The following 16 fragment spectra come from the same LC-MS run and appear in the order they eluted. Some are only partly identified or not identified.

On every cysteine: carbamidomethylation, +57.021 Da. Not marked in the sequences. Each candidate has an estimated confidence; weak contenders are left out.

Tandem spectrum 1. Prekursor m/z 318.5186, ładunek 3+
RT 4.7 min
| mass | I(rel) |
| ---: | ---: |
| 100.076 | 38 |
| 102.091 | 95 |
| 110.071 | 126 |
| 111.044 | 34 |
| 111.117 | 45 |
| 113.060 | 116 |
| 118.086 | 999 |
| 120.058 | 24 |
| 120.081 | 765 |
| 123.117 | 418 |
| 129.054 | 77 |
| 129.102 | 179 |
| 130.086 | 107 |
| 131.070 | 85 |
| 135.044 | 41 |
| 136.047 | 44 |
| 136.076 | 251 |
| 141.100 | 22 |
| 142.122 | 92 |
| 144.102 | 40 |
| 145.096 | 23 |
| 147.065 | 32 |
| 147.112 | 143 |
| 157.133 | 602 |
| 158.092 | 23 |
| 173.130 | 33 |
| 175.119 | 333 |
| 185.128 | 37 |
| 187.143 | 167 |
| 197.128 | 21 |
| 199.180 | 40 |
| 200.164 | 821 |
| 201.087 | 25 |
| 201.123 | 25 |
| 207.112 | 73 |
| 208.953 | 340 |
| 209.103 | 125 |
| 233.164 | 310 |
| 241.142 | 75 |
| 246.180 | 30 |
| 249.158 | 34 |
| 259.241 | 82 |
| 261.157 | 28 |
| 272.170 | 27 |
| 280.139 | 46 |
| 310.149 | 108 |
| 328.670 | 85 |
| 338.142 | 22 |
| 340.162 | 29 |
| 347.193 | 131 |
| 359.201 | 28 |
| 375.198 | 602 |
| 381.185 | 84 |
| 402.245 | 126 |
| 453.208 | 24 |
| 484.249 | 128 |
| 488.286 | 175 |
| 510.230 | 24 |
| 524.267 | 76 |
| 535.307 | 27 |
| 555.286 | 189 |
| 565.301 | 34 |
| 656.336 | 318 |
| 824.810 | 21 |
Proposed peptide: AIITAHAEK
Certainty: fairly confident
Modified residues: none; Error: -0.2 ppm; Precursor neutral mass: 952.534 Da
Fragment annotation: 147.112: y1; 347.193: y3; 484.249: y4; 555.286: y5; 656.336: y6; 328.670: y6++; 185.128: b2; 129.102: y1-H2O; 130.086: y1-NH3; 157.133: a2; 280.139: internal AHA; 310.149: internal TAH; 338.142: internal HAE; 381.185: internal TAHA; 110.071: imm. H

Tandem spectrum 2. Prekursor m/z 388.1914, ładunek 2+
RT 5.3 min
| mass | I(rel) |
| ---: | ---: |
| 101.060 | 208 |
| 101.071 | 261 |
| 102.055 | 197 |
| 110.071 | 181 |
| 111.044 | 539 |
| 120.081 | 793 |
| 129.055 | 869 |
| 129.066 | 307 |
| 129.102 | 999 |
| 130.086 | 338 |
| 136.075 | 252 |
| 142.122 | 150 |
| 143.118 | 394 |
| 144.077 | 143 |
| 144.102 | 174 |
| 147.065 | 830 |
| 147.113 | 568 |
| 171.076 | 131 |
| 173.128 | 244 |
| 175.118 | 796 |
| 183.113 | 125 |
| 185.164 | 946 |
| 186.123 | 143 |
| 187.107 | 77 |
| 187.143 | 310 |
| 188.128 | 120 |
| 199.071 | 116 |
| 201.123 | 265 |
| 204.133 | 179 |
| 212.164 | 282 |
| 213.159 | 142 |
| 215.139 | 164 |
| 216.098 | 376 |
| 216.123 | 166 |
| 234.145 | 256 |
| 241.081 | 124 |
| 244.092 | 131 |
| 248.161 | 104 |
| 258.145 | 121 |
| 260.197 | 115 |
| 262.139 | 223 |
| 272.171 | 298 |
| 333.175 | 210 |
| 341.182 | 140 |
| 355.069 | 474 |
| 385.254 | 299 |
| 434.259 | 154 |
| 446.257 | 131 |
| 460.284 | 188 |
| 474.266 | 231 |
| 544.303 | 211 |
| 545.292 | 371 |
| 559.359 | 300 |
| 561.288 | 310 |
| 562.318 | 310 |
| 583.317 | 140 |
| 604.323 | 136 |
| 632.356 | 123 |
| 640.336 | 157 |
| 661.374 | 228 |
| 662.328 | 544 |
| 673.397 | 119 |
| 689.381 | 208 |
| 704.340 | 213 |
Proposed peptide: AGDM[Oxidation]LPR
Certainty: fairly confident
Modified residues: oxidation on M4; Error: -1.5 ppm; Precursor neutral mass: 774.368 Da
Fragment annotation: 175.118: y1; 272.171: y2; 385.254: y3; 704.340: y6; 129.066: b2; 244.092: b3; 583.317: y5-CH4SO; 640.336: y6-CH4SO; 101.071: a2; 216.098: a3

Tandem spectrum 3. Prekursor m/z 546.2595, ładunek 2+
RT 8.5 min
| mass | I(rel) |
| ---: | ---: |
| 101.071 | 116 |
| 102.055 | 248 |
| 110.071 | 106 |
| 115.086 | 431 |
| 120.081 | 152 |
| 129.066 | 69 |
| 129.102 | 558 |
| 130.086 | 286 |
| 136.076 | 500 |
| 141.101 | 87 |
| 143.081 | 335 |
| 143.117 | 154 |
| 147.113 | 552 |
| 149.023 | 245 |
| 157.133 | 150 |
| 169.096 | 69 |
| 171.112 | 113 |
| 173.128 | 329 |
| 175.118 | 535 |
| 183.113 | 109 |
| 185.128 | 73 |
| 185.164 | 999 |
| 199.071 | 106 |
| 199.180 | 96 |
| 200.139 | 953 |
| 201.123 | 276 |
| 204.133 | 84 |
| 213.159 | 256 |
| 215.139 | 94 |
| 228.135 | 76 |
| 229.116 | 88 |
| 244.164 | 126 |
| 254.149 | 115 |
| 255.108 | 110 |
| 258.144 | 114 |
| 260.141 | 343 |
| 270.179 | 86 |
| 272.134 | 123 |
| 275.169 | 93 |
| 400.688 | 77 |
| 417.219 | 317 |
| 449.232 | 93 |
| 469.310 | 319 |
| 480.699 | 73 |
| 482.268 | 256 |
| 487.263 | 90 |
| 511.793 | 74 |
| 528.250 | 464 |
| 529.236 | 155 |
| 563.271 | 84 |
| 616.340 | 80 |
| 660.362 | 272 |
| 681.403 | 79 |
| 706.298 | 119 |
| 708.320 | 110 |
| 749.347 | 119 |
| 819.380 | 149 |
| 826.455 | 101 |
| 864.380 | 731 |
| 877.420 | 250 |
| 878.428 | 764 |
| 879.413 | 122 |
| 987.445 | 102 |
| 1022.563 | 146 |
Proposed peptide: NIDWNTNSK
Certainty: leaning
Precursor neutral mass: 1090.504 Da
Fragment annotation: 147.113: y1; 449.232: y4; 563.271: y5; 749.347: y6; 864.380: y7; 228.135: b2; 529.236: b4; 129.102: y1-H2O; 130.086: y1-NH3; 200.139: a2

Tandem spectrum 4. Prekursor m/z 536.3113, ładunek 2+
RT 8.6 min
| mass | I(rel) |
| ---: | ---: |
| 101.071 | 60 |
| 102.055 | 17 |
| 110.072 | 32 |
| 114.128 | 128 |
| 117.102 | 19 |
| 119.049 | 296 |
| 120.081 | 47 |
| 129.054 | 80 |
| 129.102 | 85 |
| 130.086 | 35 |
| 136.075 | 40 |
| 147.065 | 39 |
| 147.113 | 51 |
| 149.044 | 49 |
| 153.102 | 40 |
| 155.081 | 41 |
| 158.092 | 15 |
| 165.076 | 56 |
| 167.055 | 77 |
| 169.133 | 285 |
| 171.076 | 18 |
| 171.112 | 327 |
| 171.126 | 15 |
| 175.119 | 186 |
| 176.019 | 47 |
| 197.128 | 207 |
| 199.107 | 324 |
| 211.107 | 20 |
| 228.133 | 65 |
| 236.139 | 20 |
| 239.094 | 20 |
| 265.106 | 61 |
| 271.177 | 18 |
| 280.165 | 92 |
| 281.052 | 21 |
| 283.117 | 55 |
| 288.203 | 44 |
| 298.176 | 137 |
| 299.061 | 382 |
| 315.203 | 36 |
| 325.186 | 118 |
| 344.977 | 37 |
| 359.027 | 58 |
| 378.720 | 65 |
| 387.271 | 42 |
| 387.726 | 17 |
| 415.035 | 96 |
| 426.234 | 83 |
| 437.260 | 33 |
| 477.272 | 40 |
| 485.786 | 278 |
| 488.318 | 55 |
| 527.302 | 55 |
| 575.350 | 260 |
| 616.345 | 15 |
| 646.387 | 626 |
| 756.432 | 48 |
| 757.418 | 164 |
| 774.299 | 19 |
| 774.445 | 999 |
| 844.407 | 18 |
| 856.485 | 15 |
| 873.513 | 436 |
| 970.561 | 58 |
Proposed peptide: TPLNMARLR
Certainty: doubtful
Precursor neutral mass: 1070.608 Da
Fragment annotation: 175.119: y1; 288.203: y2; 646.387: y5; 873.513: y7; 437.260: y7++; 970.561: y8; 485.786: y8++; 199.107: b2; 426.234: b4; 158.092: y1-NH3; 271.177: y2-NH3; 856.485: y7-NH3; 477.272: y8-NH3++; 171.112: a2; 527.302: p-H2O++; 325.186: internal PLN

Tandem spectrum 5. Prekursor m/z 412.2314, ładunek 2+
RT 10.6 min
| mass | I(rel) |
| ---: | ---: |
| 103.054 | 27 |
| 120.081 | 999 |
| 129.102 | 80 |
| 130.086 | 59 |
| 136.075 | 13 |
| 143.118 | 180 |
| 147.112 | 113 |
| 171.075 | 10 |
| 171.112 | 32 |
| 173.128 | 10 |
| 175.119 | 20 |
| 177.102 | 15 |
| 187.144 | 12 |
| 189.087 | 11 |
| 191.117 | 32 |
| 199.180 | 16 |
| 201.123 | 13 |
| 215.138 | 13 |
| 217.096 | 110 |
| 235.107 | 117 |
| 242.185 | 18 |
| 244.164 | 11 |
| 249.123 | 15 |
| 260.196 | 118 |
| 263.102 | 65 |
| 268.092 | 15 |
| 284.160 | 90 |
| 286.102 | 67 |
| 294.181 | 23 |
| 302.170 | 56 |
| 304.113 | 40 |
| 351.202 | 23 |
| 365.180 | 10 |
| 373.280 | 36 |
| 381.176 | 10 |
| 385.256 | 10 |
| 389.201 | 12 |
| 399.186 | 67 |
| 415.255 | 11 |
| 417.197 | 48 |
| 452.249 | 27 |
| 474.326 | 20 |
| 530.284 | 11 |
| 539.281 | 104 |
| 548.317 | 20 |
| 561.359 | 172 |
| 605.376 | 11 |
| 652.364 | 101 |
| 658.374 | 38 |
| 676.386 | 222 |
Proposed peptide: FDSTLLK
Certainty: fairly confident
Modified residues: none; Error: -0.6 ppm; Precursor neutral mass: 822.448 Da
Fragment annotation: 147.112: y1; 260.196: y2; 373.280: y3; 474.326: y4; 561.359: y5; 676.386: y6; 263.102: b2; 129.102: y1-H2O; 130.086: y1-NH3; 242.185: y2-H2O; 658.374: y6-H2O; 235.107: a2; 171.075: internal ST-H2O; 187.144: internal TL-CO; 189.087: internal ST; 215.138: internal TL; 284.160: internal STL-H2O; 286.102: internal DST-H2O; 302.170: internal STL; 304.113: internal DST; 415.255: internal STLL; 417.197: internal DSTL; 120.081: imm. F

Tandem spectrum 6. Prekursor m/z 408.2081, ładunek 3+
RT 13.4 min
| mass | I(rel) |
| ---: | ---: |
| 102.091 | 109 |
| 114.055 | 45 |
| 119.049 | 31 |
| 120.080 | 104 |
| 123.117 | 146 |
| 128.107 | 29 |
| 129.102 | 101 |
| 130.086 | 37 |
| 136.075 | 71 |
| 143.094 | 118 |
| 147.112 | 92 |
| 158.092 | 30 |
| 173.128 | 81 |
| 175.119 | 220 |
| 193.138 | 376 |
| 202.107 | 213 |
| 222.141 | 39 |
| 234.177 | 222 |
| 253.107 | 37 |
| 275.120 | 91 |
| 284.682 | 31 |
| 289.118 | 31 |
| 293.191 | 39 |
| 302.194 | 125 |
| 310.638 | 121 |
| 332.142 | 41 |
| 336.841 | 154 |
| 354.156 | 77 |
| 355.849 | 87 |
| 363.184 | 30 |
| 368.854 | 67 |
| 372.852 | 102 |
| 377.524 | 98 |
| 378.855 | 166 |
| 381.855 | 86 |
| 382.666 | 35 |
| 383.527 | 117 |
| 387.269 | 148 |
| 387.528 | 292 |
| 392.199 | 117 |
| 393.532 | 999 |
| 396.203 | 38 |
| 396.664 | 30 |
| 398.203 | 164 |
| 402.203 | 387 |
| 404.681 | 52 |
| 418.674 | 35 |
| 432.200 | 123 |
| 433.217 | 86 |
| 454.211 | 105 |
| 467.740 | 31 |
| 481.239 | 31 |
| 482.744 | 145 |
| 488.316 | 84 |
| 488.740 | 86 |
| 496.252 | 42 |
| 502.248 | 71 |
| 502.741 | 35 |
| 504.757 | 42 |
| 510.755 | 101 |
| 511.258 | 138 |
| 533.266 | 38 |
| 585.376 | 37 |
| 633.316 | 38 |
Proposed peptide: not identified
Precursor neutral mass: 1221.602 Da

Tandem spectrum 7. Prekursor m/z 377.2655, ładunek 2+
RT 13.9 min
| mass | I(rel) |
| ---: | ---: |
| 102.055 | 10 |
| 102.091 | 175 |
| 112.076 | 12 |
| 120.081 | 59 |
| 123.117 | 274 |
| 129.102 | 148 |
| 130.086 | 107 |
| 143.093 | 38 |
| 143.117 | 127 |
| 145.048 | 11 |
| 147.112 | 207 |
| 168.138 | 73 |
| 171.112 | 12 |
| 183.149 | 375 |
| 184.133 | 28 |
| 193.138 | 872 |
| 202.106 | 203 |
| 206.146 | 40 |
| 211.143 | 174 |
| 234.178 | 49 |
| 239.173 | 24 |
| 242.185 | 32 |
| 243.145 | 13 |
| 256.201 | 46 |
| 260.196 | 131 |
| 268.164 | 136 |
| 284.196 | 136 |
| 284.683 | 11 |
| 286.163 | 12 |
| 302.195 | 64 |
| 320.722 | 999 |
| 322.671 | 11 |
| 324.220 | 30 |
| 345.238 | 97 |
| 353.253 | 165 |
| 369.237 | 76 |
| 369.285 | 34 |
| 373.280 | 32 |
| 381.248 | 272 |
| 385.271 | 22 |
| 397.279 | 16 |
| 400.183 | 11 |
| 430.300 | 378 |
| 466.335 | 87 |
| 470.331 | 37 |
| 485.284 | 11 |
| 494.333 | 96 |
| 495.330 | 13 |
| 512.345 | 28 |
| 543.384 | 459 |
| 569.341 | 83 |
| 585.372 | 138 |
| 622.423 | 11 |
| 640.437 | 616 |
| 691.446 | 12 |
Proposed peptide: LPLGLLK
Certainty: fairly confident
Modified residues: none; Error: +0.6 ppm; Precursor neutral mass: 752.516 Da
Fragment annotation: 147.112: y1; 260.196: y2; 373.280: y3; 430.300: y4; 543.384: y5; 640.437: y6; 320.722: y6++; 211.143: b2; 381.248: b4; 494.333: b5; 129.102: y1-H2O; 130.086: y1-NH3; 242.185: y2-H2O; 183.149: a2; 353.253: a4; 466.335: a5; 143.117: internal LG-CO; 171.112: internal LG; 268.164: internal PLG; 284.196: internal LGL; 397.279: internal LGLL

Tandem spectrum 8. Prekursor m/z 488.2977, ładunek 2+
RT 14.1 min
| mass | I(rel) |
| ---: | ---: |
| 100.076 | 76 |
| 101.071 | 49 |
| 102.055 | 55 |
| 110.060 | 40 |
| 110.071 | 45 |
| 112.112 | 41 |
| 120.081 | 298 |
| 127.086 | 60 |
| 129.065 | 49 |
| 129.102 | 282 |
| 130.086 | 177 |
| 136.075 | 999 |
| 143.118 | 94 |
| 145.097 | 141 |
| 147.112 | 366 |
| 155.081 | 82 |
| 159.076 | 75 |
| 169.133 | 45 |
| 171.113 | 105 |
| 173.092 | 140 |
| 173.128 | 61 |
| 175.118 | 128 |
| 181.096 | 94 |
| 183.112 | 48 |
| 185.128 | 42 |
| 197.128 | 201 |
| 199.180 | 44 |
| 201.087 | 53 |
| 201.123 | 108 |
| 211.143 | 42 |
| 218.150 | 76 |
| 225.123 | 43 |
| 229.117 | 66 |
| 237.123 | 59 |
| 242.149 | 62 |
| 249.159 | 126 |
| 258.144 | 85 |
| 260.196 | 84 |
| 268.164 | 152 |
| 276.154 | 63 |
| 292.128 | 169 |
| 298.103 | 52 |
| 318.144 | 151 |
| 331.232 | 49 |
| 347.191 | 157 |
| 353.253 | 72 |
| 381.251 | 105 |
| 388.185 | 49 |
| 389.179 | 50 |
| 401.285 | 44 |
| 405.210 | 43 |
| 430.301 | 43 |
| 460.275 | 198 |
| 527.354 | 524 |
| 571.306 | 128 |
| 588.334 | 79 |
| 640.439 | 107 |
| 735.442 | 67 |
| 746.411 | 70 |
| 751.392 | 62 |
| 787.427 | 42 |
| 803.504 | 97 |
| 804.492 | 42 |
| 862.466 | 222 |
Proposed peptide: ATYIPGLLK
Certainty: fairly confident
Modified residues: none; Error: +0.8 ppm; Precursor neutral mass: 974.581 Da
Fragment annotation: 147.112: y1; 260.196: y2; 430.301: y4; 527.354: y5; 640.439: y6; 803.504: y7; 173.092: b2; 129.102: y1-H2O; 130.086: y1-NH3; 155.081: b2-H2O; 318.144: b3-H2O; 145.097: a2; 268.164: internal IPG; 381.251: internal IPGL; 136.075: imm. Y

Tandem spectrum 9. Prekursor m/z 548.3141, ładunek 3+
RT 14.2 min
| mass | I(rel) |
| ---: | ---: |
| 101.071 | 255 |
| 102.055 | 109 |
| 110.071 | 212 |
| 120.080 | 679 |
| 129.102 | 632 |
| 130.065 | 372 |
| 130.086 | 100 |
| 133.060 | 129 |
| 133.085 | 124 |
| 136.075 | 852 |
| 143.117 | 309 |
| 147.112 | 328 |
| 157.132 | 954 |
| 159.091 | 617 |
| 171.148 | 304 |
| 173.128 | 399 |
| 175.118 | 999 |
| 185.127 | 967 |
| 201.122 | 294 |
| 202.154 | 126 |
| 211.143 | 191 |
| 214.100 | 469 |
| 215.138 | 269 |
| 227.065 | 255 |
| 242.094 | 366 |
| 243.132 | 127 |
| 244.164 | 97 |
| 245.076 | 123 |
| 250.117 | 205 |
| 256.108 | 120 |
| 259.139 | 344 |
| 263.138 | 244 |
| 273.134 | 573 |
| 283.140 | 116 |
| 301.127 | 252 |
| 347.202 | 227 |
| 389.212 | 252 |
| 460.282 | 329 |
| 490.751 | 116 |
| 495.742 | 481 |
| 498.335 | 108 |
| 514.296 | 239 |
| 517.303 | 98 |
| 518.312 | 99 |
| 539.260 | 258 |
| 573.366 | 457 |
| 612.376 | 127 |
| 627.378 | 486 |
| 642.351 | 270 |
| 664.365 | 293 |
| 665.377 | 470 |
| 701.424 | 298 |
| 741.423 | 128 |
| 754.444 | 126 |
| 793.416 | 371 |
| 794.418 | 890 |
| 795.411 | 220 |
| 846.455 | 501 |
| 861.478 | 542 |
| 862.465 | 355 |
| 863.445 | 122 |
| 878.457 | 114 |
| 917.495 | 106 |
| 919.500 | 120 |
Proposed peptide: unknown
Precursor neutral mass: 1641.920 Da

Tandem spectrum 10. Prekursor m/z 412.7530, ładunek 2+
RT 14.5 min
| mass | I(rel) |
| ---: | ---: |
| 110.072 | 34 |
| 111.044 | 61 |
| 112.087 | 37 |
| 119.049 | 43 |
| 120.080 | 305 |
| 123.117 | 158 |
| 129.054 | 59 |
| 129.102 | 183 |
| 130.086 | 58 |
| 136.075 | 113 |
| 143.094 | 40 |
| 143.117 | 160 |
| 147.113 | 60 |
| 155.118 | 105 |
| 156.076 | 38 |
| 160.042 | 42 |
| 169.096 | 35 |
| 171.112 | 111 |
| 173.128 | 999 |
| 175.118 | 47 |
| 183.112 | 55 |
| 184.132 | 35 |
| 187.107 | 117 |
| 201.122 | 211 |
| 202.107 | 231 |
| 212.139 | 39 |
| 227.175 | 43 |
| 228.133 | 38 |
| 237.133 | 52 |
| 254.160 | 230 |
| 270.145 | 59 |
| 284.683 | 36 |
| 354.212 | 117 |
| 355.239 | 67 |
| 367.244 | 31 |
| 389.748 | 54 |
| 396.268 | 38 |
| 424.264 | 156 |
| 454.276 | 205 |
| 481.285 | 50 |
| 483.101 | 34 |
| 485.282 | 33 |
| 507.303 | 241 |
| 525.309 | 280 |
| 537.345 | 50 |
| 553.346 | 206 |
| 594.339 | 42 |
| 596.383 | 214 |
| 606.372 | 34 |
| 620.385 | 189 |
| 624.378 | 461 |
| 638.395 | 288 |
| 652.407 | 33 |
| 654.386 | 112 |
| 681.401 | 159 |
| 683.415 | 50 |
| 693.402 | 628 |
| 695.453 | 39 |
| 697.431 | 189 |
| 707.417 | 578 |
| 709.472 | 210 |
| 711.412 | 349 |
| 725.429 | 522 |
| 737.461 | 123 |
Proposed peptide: unknown
Precursor neutral mass: 823.491 Da

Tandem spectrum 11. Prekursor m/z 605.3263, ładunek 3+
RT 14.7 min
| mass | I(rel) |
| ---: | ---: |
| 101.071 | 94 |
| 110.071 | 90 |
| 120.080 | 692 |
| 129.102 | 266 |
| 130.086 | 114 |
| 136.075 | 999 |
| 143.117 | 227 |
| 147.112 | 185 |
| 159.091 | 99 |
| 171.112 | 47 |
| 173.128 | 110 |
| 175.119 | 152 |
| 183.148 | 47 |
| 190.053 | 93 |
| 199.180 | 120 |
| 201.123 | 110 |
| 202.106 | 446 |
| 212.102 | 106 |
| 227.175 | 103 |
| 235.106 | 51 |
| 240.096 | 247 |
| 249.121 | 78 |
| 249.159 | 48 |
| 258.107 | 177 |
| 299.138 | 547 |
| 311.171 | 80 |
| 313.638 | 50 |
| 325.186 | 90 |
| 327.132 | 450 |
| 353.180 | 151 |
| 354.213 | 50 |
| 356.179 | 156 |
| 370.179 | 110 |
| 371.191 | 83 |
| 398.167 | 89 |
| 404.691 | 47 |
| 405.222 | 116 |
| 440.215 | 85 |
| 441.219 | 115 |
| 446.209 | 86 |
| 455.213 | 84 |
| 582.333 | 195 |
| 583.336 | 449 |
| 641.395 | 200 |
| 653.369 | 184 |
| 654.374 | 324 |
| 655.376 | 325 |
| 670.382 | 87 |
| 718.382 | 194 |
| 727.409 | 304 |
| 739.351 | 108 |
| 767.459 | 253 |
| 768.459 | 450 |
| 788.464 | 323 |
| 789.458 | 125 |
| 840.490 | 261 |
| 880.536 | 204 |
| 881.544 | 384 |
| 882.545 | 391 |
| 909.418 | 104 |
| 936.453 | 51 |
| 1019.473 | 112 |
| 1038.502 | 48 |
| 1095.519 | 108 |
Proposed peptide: M[Oxidation]QVHNLSTVFGPNLIK
Certainty: fairly confident
Modified residues: oxidation on M1; Error: +0.8 ppm; Precursor neutral mass: 1812.957 Da
Fragment annotation: 147.112: y1; 641.395: y6; 788.464: y7; 313.638: b5++; 739.351: b6; 370.179: b6++; 129.102: y1-H2O; 130.086: y1-NH3; 212.102: b2-CH4SO; 311.171: b3-CH4SO; 404.691: b7-H2O++; 909.418: b8-H2O; 455.213: b8-H2O++; 101.071: imm. Q; 110.071: imm. H; 120.080: imm. F

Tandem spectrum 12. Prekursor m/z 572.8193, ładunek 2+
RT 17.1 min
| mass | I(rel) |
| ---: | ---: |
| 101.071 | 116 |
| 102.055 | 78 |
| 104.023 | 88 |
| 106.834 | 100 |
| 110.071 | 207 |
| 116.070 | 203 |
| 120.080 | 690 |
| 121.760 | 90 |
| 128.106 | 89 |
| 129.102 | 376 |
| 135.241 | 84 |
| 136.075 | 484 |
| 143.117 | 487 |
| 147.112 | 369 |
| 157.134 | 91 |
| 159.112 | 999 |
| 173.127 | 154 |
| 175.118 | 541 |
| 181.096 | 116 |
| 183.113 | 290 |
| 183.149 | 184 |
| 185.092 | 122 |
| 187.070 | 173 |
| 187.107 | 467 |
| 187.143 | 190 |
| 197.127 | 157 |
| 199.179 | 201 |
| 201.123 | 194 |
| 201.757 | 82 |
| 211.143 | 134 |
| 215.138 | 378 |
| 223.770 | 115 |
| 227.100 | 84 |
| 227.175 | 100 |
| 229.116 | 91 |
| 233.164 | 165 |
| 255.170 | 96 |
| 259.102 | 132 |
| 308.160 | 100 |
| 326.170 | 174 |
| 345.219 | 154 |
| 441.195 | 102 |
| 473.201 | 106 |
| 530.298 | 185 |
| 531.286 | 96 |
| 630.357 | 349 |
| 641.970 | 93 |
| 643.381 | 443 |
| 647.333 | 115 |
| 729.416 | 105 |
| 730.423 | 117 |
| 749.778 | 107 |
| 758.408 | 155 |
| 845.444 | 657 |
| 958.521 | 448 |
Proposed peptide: SVISDLLQNR
Certainty: fairly confident
Modified residues: none; Error: -0.6 ppm; Precursor neutral mass: 1143.624 Da
Fragment annotation: 175.118: y1; 530.298: y4; 643.381: y5; 758.408: y6; 845.444: y7; 958.521: y8; 187.107: b2; 159.112: a2; 101.071: imm. Q

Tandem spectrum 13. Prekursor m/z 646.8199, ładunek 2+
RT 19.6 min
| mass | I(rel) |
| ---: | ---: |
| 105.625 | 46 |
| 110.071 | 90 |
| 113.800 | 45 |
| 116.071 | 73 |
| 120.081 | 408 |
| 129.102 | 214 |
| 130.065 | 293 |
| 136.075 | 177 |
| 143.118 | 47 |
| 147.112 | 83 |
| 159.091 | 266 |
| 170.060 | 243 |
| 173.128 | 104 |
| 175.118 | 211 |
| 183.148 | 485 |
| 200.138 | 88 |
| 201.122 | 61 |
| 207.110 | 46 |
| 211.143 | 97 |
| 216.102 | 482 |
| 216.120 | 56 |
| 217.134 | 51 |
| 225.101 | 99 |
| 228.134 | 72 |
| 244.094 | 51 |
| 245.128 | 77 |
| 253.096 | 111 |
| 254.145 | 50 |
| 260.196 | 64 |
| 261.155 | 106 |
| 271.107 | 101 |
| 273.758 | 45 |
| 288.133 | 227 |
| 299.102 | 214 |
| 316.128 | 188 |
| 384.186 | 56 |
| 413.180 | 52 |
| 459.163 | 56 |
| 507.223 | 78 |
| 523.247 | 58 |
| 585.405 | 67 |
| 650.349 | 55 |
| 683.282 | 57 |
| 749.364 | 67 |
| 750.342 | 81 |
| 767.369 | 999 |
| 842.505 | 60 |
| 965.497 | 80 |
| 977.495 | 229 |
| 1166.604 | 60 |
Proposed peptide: WEPIPFFDNK
Certainty: fairly confident
Modified residues: none; Error: +1.2 ppm; Precursor neutral mass: 1291.625 Da
Fragment annotation: 147.112: y1; 261.155: y2; 523.247: y4; 767.369: y6; 384.186: y6++; 977.495: y8; 316.128: b2; 413.180: b3; 129.102: y1-H2O; 749.364: y6-H2O; 750.342: y6-NH3; 288.133: a2; 507.223: internal PFFD; 120.081: imm. F; 159.091: imm. W

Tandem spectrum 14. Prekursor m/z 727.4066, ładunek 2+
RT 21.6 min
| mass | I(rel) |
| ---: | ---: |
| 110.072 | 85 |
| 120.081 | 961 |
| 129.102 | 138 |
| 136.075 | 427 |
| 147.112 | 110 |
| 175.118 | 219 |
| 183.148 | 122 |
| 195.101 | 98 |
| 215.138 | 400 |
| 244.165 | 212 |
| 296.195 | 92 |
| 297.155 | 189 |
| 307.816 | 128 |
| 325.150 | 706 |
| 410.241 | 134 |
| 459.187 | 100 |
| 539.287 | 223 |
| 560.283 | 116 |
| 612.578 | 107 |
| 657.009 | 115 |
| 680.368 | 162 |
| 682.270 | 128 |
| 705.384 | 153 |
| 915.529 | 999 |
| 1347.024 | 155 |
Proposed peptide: [Gln->pyro-Glu]-QNVITPIISNFPK
Certainty: leaning
Precursor neutral mass: 1452.799 Da
Fragment annotation: 147.112: y1; 244.165: y2; 705.384: y6; 915.529: y8; 325.150: b3; 539.287: b5; 129.102: y1-H2O; 297.155: a3; 215.138: internal IT; 120.081: imm. F

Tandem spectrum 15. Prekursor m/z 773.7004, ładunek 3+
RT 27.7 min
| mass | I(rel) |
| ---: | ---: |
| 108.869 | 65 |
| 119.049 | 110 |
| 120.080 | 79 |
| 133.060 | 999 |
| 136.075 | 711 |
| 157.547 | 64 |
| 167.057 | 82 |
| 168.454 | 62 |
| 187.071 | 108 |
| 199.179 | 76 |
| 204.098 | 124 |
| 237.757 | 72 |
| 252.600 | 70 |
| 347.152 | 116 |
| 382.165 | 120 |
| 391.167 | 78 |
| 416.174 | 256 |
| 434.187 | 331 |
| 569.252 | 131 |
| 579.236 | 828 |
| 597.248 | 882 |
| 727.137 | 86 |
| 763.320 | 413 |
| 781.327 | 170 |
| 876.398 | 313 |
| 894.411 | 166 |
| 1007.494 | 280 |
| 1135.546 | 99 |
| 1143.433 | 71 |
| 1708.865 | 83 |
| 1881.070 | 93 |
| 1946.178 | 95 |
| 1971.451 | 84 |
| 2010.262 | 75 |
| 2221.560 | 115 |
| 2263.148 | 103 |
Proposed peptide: not identified
Precursor neutral mass: 2318.079 Da

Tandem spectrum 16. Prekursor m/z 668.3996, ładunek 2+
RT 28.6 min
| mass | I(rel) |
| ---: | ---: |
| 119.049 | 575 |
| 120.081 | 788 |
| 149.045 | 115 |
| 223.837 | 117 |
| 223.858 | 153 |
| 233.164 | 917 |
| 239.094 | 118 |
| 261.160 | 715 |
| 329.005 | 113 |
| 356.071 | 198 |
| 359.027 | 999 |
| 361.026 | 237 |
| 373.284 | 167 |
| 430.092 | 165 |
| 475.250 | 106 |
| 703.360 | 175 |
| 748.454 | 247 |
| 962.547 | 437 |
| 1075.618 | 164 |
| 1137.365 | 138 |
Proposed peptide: FLLDVFDLLLK
Certainty: fairly confident
Modified residues: none; Error: -0.2 ppm; Precursor neutral mass: 1334.785 Da
Fragment annotation: 373.284: y3; 748.454: y6; 962.547: y8; 1075.618: y9; 261.160: b2; 233.164: a2; 475.250: internal LDVF; 120.081: imm. F

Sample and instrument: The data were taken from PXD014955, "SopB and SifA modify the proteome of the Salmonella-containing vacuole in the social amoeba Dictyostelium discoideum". Species in the dataset: Dictyostelium discoideum and Salmonella enterica subsp. enterica serovar Typhimurium str. 14028S. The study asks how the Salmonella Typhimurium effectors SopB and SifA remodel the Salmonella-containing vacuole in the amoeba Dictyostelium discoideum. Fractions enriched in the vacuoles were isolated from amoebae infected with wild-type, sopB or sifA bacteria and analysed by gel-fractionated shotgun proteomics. Vacuole-enriched fractions run on NuPAGE 4-12% gel, each lane cut into 10 slices, reduced, alkylated, in-gel trypsin digestion, C18 desalting; nano-LC (EASY-nLC 1000, 15 cm C18, 30 min gradient) on Q Exactive Plus, DDA top-10 HCD. Sample conditions: fraction: gel slice 3. Proteolysis: trypsin. The experiment used HCD for fragmentation.